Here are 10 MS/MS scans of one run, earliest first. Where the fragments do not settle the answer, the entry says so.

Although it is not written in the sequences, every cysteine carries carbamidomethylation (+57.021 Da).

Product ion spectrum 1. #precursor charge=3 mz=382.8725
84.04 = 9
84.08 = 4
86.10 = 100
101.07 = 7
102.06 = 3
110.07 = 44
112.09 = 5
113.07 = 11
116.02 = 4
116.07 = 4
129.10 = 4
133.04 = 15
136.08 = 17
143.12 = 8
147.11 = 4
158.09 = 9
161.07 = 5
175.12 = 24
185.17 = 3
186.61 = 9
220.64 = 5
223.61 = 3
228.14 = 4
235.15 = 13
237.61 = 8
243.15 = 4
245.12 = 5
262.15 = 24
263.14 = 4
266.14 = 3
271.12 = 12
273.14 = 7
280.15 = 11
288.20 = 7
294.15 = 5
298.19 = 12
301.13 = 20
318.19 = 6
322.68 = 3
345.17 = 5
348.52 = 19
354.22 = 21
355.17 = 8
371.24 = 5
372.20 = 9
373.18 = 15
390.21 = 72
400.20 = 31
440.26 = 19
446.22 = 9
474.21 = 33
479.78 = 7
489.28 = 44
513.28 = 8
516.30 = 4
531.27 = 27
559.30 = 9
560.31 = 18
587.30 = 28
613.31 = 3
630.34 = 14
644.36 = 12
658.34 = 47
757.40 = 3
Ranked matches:
- RPSM[Oxidation]VAVTNR (90%)
Identified fragments:
84.04 = 9 ?
84.08 = 4 ?
86.10 = 100 ?
101.07 = 7 ?
102.06 = 3 ?
110.07 = 44 ?
112.09 = 5 imm R-NH3
113.07 = 11 ?
116.02 = 4 ?
116.07 = 4 ?
129.10 = 4 ?
133.04 = 15 ?
136.08 = 17 ?
143.12 = 8 ?
147.11 = 4 ?
158.09 = 9 y1-NH3
161.07 = 5 ?
175.12 = 24 y1
185.17 = 3 ?
186.61 = 9 y3-H2O(2+)
220.64 = 5 ?
223.61 = 3 ?
228.14 = 4 ?
235.15 = 13 ?
237.61 = 8 ?
243.15 = 4 ?
245.12 = 5 ?
262.15 = 24 ?
263.14 = 4 ?
266.14 = 3 ?
271.12 = 12 ?
273.14 = 7 ?
280.15 = 11 ?
288.20 = 7 ?
294.15 = 5 b5(2+)
298.19 = 12 ?
301.13 = 20 ?
318.19 = 6 ?
322.68 = 3 ?
345.17 = 5 ?
348.52 = 19 ?
354.22 = 21 ?
355.17 = 8 ?
371.24 = 5 ?
372.20 = 9 y3-H2O
373.18 = 15 y3-NH3
390.21 = 72 y3
400.20 = 31 ?
440.26 = 19 ?
446.22 = 9 ?
474.21 = 33 ?
479.78 = 7 ?
489.28 = 44 y4
513.28 = 8 ?
516.30 = 4 ?
531.27 = 27 ?
559.30 = 9 a5
560.31 = 18 y5
587.30 = 28 b5
613.31 = 3 ?
630.34 = 14 a6
644.36 = 12 ?
658.34 = 47 b6
757.40 = 3 b7

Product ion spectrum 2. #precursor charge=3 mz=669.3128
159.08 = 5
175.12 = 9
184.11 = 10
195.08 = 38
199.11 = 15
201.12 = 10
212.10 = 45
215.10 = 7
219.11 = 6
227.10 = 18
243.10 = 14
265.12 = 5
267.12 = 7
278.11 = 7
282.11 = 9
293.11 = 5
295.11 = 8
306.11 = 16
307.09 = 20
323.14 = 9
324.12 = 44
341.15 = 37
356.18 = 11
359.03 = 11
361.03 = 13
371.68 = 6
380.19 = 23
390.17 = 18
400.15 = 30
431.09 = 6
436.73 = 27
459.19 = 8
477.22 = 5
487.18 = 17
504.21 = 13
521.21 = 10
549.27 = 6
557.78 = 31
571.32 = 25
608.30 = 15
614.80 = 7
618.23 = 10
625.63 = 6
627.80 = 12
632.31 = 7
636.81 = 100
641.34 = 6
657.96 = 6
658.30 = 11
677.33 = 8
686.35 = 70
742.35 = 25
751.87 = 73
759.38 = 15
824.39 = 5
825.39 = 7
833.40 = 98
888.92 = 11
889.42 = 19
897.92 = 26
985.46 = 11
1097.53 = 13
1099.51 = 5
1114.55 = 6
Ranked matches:
- NPEYMVGTP[Oxidation]EIPGNCRR (99%)
Identified fragments:
159.08 = 5 internal-GT
175.12 = 9 y1
184.11 = 10 a2
195.08 = 38 b2-NH3
199.11 = 15 internal-PE-CO
201.12 = 10 ?
212.10 = 45 b2
215.10 = 7 internal-TP[Oxidation]
219.11 = 6 ?
227.10 = 18 internal-PE
243.10 = 14 internal-P[Oxidation]E
265.12 = 5 internal-EY-CO
267.12 = 7 internal-YM-CO
278.11 = 7 ?
282.11 = 9 ?
293.11 = 5 internal-EY
295.11 = 8 internal-YM
306.11 = 16 ?
307.09 = 20 ?
323.14 = 9 b3-H2O
324.12 = 44 b3-NH3
341.15 = 37 b3
356.18 = 11 internal-P[Oxidation]EI
359.03 = 11 ?
361.03 = 13 ?
371.68 = 6 y6-NH3(2+)
380.19 = 23 y6(2+)
390.17 = 18 internal-PEY
400.15 = 30 ?
431.09 = 6 ?
436.73 = 27 y7(2+)
459.19 = 8 ?
477.22 = 5 ?
487.18 = 17 b4-NH3
504.21 = 13 b4
521.21 = 10 internal-PEYM
549.27 = 6 y9-NH3(2+)
557.78 = 31 y9(2+)
571.32 = 25 ?
608.30 = 15 y10(2+)
614.80 = 7 ?
618.23 = 10 b5-NH3
625.63 = 6 ?
627.80 = 12 y11-H2O(2+)
632.31 = 7 ?
636.81 = 100 y11(2+)
641.34 = 6 ?
657.96 = 6 ?
658.30 = 11 ?
677.33 = 8 y12-H2O(2+)
686.35 = 70 y12(2+)
742.35 = 25 y6-NH3
751.87 = 73 y13(2+)
759.38 = 15 y6
824.39 = 5 y14-H2O(2+)
825.39 = 7 ?
833.40 = 98 y14(2+)
888.92 = 11 y15-H2O(2+)
889.42 = 19 y15-H2O(2+) M+1
897.92 = 26 y15(2+)
985.46 = 11 ?
1097.53 = 13 y9-NH3
1099.51 = 5 ?
1114.55 = 6 y9

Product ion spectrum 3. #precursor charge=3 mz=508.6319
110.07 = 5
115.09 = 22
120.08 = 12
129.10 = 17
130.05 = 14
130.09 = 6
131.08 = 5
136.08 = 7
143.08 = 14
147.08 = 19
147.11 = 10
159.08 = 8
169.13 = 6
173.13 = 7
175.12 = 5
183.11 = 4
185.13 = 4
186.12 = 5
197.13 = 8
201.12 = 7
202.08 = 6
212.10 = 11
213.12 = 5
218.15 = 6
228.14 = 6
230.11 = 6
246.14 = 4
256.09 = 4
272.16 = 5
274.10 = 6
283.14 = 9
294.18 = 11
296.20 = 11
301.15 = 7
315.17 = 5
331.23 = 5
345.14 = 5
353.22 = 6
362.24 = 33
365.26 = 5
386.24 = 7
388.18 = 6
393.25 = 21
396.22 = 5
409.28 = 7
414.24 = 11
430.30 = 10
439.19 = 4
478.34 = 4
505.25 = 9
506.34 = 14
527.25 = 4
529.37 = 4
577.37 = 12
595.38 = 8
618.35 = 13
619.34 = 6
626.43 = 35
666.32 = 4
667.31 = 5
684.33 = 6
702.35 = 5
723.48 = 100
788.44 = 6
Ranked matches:
- AASALSSNVPPVVLAK (99%)
Identified fragments:
110.07 = 5 ?
115.09 = 22 a2
120.08 = 12 ?
129.10 = 17 y1-H2O
130.05 = 14 ?
130.09 = 6 y1-NH3
131.08 = 5 internal-AS-CO
136.08 = 7 ?
143.08 = 14 b2
147.08 = 19 ?
147.11 = 10 y1
159.08 = 8 internal-AS
169.13 = 6 internal-VP-CO
173.13 = 7 ?
175.12 = 5 ?
183.11 = 4 ?
185.13 = 4 internal-AL
186.12 = 5 ?
197.13 = 8 internal-VP
201.12 = 7 y2-NH3
202.08 = 6 internal-SN
212.10 = 11 b3-H2O
213.12 = 5 ?
218.15 = 6 y2
228.14 = 6 ?
230.11 = 6 b3
246.14 = 4 ?
256.09 = 4 ?
272.16 = 5 internal-SAL
274.10 = 6 ?
283.14 = 9 b4-H2O
294.18 = 11 internal-VPP
296.20 = 11 internal-PVV
301.15 = 7 b4
315.17 = 5 ?
331.23 = 5 y3
345.14 = 5 ?
353.22 = 6 ?
362.24 = 33 y7(2+)
365.26 = 5 ?
386.24 = 7 a5
388.18 = 6 internal-SSNV
393.25 = 21 internal-VPPV
396.22 = 5 b5-H2O
409.28 = 7 internal-PVVL
414.24 = 11 b5
430.30 = 10 y4
439.19 = 4 ?
478.34 = 4 ?
505.25 = 9 ?
506.34 = 14 internal-PPVVL
527.25 = 4 ?
529.37 = 4 y5
577.37 = 12 internal-PPVVLA
595.38 = 8 ?
618.35 = 13 ?
619.34 = 6 ?
626.43 = 35 y6
666.32 = 4 ?
667.31 = 5 ?
684.33 = 6 b8-H2O
702.35 = 5 b8
723.48 = 100 y7
788.44 = 6 ?

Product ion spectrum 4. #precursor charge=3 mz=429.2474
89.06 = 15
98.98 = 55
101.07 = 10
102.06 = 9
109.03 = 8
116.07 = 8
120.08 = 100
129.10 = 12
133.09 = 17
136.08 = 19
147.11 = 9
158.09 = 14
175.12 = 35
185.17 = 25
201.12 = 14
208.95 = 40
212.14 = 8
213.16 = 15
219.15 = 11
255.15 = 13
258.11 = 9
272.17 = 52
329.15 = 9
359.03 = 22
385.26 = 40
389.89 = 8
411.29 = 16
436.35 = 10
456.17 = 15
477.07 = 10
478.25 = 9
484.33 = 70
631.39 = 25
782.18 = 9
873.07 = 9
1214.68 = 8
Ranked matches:
- VLNAGEAFVIPR (99%)
Identified fragments:
89.06 = 15 ?
98.98 = 55 ?
101.07 = 10 ?
102.06 = 9 imm E
109.03 = 8 ?
116.07 = 8 ?
120.08 = 100 imm F
129.10 = 12 ?
133.09 = 17 ?
136.08 = 19 ?
147.11 = 9 ?
158.09 = 14 y1-NH3
175.12 = 35 y1
185.17 = 25 a2
201.12 = 14 ?
208.95 = 40 ?
212.14 = 8 ?
213.16 = 15 b2
219.15 = 11 ?
255.15 = 13 y2-NH3
258.11 = 9 internal-AGE
272.17 = 52 y2
329.15 = 9 ?
359.03 = 22 ?
385.26 = 40 y3
389.89 = 8 ?
411.29 = 16 ?
436.35 = 10 ?
456.17 = 15 ?
477.07 = 10 ?
478.25 = 9 ?
484.33 = 70 y4
631.39 = 25 y5
782.18 = 9 ?
873.07 = 9 ?
1214.68 = 8 ?

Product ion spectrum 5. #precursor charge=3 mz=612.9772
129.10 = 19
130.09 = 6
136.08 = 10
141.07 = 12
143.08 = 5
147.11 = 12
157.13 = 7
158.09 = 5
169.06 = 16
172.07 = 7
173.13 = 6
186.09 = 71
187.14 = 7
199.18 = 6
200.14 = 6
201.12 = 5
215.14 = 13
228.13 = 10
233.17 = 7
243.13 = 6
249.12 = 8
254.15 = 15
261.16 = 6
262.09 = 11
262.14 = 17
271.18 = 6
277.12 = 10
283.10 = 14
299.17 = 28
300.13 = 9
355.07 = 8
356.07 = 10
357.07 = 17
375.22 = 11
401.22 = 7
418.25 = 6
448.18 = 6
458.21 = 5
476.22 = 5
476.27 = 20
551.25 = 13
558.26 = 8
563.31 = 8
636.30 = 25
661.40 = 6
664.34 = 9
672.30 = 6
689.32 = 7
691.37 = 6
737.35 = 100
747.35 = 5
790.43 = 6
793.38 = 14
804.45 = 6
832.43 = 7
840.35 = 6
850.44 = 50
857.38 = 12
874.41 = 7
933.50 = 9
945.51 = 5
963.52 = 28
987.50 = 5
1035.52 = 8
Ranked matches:
- ANIFENGQLLTCTLDK (99%)
Identified fragments:
129.10 = 19 y1-H2O
130.09 = 6 y1-NH3
136.08 = 10 ?
141.07 = 12 ?
143.08 = 5 ?
147.11 = 12 y1
157.13 = 7 ?
158.09 = 5 a2
169.06 = 16 b2-NH3
172.07 = 7 internal-NG
173.13 = 6 ?
186.09 = 71 b2
187.14 = 7 internal-LT-CO
199.18 = 6 ?
200.14 = 6 internal-NI-CO
201.12 = 5 ?
215.14 = 13 internal-LT
228.13 = 10 internal-NI
233.17 = 7 internal-IF-CO
243.13 = 6 ?
249.12 = 8 internal-FE-CO
254.15 = 15 ?
261.16 = 6 internal-IF
262.09 = 11 internal-TC
262.14 = 17 y2
271.18 = 6 a3
277.12 = 10 internal-FE
283.10 = 14 ?
299.17 = 28 b3
300.13 = 9 internal-NGQ
355.07 = 8 ?
356.07 = 10 ?
357.07 = 17 ?
375.22 = 11 y3
401.22 = 7 ?
418.25 = 6 ?
448.18 = 6 internal-FENG
458.21 = 5 ?
476.22 = 5 internal-LTCT
476.27 = 20 y4
551.25 = 13 ?
558.26 = 8 b5-NH3
563.31 = 8 ?
636.30 = 25 y5
661.40 = 6 ?
664.34 = 9 ?
672.30 = 6 b6-NH3
689.32 = 7 b6
691.37 = 6 ?
737.35 = 100 y6
747.35 = 5 ?
790.43 = 6 ?
793.38 = 14 ?
804.45 = 6 ?
832.43 = 7 y7-H2O
840.35 = 6 ?
850.44 = 50 y7
857.38 = 12 b8-NH3
874.41 = 7 b8
933.50 = 9 ?
945.51 = 5 y8-H2O
963.52 = 28 y8
987.50 = 5 b9
1035.52 = 8 ?

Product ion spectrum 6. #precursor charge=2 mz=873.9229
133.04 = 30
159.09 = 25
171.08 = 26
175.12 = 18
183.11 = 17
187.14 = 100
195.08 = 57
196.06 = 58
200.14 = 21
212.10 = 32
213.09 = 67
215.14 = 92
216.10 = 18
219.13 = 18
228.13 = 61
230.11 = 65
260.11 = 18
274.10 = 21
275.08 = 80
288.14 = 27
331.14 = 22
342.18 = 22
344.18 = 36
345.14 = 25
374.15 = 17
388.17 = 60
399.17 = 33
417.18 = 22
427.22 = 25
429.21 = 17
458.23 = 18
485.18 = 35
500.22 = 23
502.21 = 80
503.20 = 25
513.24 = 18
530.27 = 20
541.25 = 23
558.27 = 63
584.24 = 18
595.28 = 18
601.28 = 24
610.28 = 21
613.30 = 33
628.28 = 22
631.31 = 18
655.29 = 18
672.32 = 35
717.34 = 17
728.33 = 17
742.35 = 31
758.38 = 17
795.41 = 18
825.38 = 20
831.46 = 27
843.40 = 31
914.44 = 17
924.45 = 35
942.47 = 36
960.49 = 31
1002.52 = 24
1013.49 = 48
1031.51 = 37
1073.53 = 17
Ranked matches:
- TLETWETVAVCNLNP (90%)
Identified fragments:
133.04 = 30 imm C(cam)
159.09 = 25 imm W
171.08 = 26 ?
175.12 = 18 ?
183.11 = 17 ?
187.14 = 100 a2
195.08 = 57 ?
196.06 = 58 ?
200.14 = 21 ?
212.10 = 32 y2-H2O
213.09 = 67 y2-NH3
215.14 = 92 b2
216.10 = 18 ?
219.13 = 18 ?
228.13 = 61 ?
230.11 = 65 y2
260.11 = 18 ?
274.10 = 21 ?
275.08 = 80 ?
288.14 = 27 ?
331.14 = 22 internal-AVC
342.18 = 22 internal-NLN
344.18 = 36 b3
345.14 = 25 ?
374.15 = 17 internal-VCN
388.17 = 60 internal-CNL
399.17 = 33 internal-ETW-H2O
417.18 = 22 internal-ETW
427.22 = 25 b4-H2O
429.21 = 17 ?
458.23 = 18 ?
485.18 = 35 ?
500.22 = 23 ?
502.21 = 80 internal-CNLN
503.20 = 25 ?
513.24 = 18 ?
530.27 = 20 ?
541.25 = 23 ?
558.27 = 63 ?
584.24 = 18 ?
595.28 = 18 ?
601.28 = 24 ?
610.28 = 21 ?
613.30 = 33 b5-H2O
628.28 = 22 ?
631.31 = 18 b5
655.29 = 18 ?
672.32 = 35 ?
717.34 = 17 ?
728.33 = 17 ?
742.35 = 31 b6-H2O
758.38 = 17 ?
795.41 = 18 ?
825.38 = 20 ?
831.46 = 27 ?
843.40 = 31 b7-H2O
914.44 = 17 ?
924.45 = 35 ?
942.47 = 36 b8-H2O
960.49 = 31 ?
1002.52 = 24 ?
1013.49 = 48 b9-H2O
1031.51 = 37 b9
1073.53 = 17 ?

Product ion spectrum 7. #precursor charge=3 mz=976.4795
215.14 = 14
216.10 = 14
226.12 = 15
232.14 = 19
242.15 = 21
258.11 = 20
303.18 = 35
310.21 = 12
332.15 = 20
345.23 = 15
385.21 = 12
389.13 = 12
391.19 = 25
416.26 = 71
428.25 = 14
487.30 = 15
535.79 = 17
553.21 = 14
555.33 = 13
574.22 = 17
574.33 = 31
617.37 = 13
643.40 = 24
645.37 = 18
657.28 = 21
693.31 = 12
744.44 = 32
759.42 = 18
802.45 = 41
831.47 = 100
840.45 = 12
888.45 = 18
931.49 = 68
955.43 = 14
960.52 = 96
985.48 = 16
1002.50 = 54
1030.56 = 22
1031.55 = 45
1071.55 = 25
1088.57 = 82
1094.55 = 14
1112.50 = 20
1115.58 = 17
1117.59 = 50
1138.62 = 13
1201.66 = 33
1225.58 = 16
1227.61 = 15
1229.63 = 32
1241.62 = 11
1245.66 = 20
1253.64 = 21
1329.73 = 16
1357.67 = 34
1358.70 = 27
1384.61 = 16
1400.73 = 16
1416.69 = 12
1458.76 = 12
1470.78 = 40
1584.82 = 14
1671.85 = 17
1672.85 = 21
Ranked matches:
- IDEVNSSHTELSQELQSVEGQLISER (90%)
Identified fragments:
215.14 = 14 ?
216.10 = 14 ?
226.12 = 15 ?
232.14 = 19 ?
242.15 = 21 ?
258.11 = 20 ?
303.18 = 35 ?
310.21 = 12 ?
332.15 = 20 ?
345.23 = 15 ?
385.21 = 12 ?
389.13 = 12 ?
391.19 = 25 y3
416.26 = 71 ?
428.25 = 14 ?
487.30 = 15 ?
535.79 = 17 ?
553.21 = 14 ?
555.33 = 13 ?
574.22 = 17 ?
574.33 = 31 ?
617.37 = 13 y5
643.40 = 24 ?
645.37 = 18 ?
657.28 = 21 ?
693.31 = 12 ?
744.44 = 32 ?
759.42 = 18 ?
802.45 = 41 y7
831.47 = 100 ?
840.45 = 12 ?
888.45 = 18 ?
931.49 = 68 y8
955.43 = 14 ?
960.52 = 96 ?
985.48 = 16 ?
1002.50 = 54 ?
1030.56 = 22 y9
1031.55 = 45 ?
1071.55 = 25 ?
1088.57 = 82 ?
1094.55 = 14 ?
1112.50 = 20 b10
1115.58 = 17 ?
1117.59 = 50 y10
1138.62 = 13 ?
1201.66 = 33 ?
1225.58 = 16 b11
1227.61 = 15 y22-NH3(2+)
1229.63 = 32 ?
1241.62 = 11 ?
1245.66 = 20 y11
1253.64 = 21 ?
1329.73 = 16 ?
1357.67 = 34 ?
1358.70 = 27 ?
1384.61 = 16 ?
1400.73 = 16 ?
1416.69 = 12 ?
1458.76 = 12 ?
1470.78 = 40 y13-NH3
1584.82 = 14 ?
1671.85 = 17 ?
1672.85 = 21 ?

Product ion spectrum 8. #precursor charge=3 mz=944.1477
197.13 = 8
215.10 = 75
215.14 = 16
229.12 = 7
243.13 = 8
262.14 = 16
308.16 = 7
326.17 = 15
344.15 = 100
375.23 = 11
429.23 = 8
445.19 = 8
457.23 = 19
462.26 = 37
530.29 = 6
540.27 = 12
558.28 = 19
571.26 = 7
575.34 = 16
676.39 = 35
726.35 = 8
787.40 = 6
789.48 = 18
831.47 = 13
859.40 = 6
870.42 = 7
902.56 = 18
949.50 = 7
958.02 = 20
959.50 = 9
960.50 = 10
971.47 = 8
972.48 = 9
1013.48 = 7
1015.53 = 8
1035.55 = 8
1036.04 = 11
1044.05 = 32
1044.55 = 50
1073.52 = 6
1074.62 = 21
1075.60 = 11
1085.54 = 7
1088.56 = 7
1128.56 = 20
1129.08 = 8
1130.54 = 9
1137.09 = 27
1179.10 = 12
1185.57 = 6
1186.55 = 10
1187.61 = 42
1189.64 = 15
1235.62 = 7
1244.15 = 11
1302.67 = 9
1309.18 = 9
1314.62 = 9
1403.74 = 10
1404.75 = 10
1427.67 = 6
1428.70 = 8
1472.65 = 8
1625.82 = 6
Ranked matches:
- DVEITWGDGRGQITNNGDLLTLSLDK (99%)
Identified fragments:
197.13 = 8 internal-IT-H2O
215.10 = 75 b2
215.14 = 16 internal-IT
229.12 = 7 internal-VE
243.13 = 8 internal-EI
262.14 = 16 y2
308.16 = 7 ?
326.17 = 15 ?
344.15 = 100 b3
375.23 = 11 y3
429.23 = 8 a4
445.19 = 8 ?
457.23 = 19 b4
462.26 = 37 y4
530.29 = 6 ?
540.27 = 12 b5-H2O
558.28 = 19 b5
571.26 = 7 ?
575.34 = 16 y5
676.39 = 35 y6
726.35 = 8 b6-H2O
787.40 = 6 ?
789.48 = 18 y7
831.47 = 13 ?
859.40 = 6 ?
870.42 = 7 ?
902.56 = 18 y8
949.50 = 7 y18-NH3(2+)
958.02 = 20 y18(2+)
959.50 = 9 ?
960.50 = 10 ?
971.47 = 8 ?
972.48 = 9 ?
1013.48 = 7 ?
1015.53 = 8 y19(2+)
1035.55 = 8 ?
1036.04 = 11 ?
1044.05 = 32 y20(2+)
1044.55 = 50 y20(2+) M+1
1073.52 = 6 ?
1074.62 = 21 y10
1075.60 = 11 ?
1085.54 = 7 ?
1088.56 = 7 ?
1128.56 = 20 b21(2+)
1129.08 = 8 ?
1130.54 = 9 ?
1137.09 = 27 y21(2+)
1179.10 = 12 y22-NH3(2+)
1185.57 = 6 ?
1186.55 = 10 b11
1187.61 = 42 y22(2+)
1189.64 = 15 ?
1235.62 = 7 y23-NH3(2+)
1244.15 = 11 y23(2+)
1302.67 = 9 y12
1309.18 = 9 ?
1314.62 = 9 b12
1403.74 = 10 y13
1404.75 = 10 y13 M+1
1427.67 = 6 b13
1428.70 = 8 ?
1472.65 = 8 ?
1625.82 = 6 ?

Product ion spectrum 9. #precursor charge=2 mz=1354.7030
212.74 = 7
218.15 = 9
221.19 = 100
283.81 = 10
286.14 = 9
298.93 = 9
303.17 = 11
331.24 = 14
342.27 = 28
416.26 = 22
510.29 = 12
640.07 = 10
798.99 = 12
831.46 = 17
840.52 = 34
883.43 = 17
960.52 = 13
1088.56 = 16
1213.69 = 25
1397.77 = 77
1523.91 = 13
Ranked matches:
- DGLVANQNSANNLPSPFEPLDAIIAK (60%)
- another sequence or form (40%)
Identified fragments:
212.74 = 7 ?
218.15 = 9 y2
221.19 = 100 ?
283.81 = 10 ?
286.14 = 9 b3
298.93 = 9 ?
303.17 = 11 ?
331.24 = 14 y3
342.27 = 28 ?
416.26 = 22 ?
510.29 = 12 internal-PLDAI
640.07 = 10 ?
798.99 = 12 ?
831.46 = 17 ?
840.52 = 34 y8
883.43 = 17 ?
960.52 = 13 ?
1088.56 = 16 ?
1213.69 = 25 y11
1397.77 = 77 y13
1523.91 = 13 ?

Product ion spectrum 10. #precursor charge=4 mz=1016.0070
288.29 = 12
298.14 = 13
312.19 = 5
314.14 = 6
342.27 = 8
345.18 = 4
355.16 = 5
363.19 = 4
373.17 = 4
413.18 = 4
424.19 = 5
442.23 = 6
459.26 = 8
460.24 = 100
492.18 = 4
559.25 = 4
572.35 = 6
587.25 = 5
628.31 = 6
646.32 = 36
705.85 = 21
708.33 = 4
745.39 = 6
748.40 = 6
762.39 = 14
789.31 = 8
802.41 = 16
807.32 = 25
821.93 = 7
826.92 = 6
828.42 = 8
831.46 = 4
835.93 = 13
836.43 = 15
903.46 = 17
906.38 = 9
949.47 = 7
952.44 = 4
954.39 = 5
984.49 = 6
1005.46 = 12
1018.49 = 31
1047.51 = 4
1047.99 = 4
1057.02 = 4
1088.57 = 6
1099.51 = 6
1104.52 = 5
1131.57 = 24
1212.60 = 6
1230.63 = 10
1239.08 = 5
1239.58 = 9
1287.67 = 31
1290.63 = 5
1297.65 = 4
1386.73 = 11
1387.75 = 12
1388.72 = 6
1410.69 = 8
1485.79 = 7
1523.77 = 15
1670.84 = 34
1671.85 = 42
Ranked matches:
- TPLFLGLDEHTADLFPEAGSYSDVVVGVLDTGVWPESK (99%)
Identified fragments:
288.29 = 12 ?
298.14 = 13 internal-PEA
312.19 = 5 b3
314.14 = 6 internal-PES
342.27 = 8 ?
345.18 = 4 y3-H2O
355.16 = 5 internal-PEAG
363.19 = 4 y3
373.17 = 4 internal-DTGV
413.18 = 4 internal-WPE
424.19 = 5 ?
442.23 = 6 y4-H2O
459.26 = 8 b4
460.24 = 100 y4
492.18 = 4 ?
559.25 = 4 ?
572.35 = 6 b5
587.25 = 5 ?
628.31 = 6 y5-H2O
646.32 = 36 y5
705.85 = 21 b13(2+)
708.33 = 4 ?
745.39 = 6 y6
748.40 = 6 ?
762.39 = 14 b14(2+)
789.31 = 8 ?
802.41 = 16 y7
807.32 = 25 ?
821.93 = 7 ?
826.92 = 6 b15-H2O(2+)
828.42 = 8 ?
831.46 = 4 ?
835.93 = 13 b15(2+)
836.43 = 15 b15(2+) M+1
903.46 = 17 y8
906.38 = 9 ?
949.47 = 7 ?
952.44 = 4 ?
954.39 = 5 ?
984.49 = 6 b18(2+)
1005.46 = 12 ?
1018.49 = 31 y9
1047.51 = 4 ?
1047.99 = 4 ?
1057.02 = 4 ?
1088.57 = 6 ?
1099.51 = 6 ?
1104.52 = 5 ?
1131.57 = 24 y10
1212.60 = 6 ?
1230.63 = 10 y11
1239.08 = 5 b23(2+)
1239.58 = 9 b23(2+) M+1
1287.67 = 31 y12
1290.63 = 5 ?
1297.65 = 4 ?
1386.73 = 11 y13
1387.75 = 12 y13 M+1
1388.72 = 6 ?
1410.69 = 8 b13
1485.79 = 7 y14
1523.77 = 15 b14
1670.84 = 34 b15
1671.85 = 42 b15 M+1

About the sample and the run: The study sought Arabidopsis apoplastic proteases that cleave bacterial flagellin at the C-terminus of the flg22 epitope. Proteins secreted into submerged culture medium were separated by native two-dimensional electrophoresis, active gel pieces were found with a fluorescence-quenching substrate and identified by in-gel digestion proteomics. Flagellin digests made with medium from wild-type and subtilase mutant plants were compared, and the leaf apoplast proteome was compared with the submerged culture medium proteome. Recorded for this sample: organism: Arabidopsis thaliana; strain: Columbia; material: submerged culture medium; genotype: wild type; medium: B5 liquid medium with 1% sucrose; extract: Lys-C/trypsin digest. Protein cleavage by trypsin. Instrument used: Q Exactive. Fragmentation used: HCD.